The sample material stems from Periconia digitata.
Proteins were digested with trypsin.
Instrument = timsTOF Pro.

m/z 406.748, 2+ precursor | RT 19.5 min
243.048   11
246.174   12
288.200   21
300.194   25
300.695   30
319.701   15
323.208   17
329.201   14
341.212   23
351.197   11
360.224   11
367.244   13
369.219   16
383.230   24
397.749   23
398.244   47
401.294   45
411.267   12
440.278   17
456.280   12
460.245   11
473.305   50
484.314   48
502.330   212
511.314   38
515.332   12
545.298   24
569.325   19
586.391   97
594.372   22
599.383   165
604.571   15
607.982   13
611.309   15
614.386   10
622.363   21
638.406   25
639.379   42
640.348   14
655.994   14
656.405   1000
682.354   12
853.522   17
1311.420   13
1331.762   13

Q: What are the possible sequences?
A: GVGPTLLR [0.99]

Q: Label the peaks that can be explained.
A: y2 (288.200); y5 2+ (300.194); y6-H2O 2+ (319.701); precursor-H2O 2+ (397.749); y4-H2O (484.314); y4 (502.330); y5 (599.383); y6-NH3 (639.379); y6 (656.405)

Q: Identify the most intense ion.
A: At m/z 656.405: y6, corresponding to the last 6 residues (GPTLLR), charge 1+.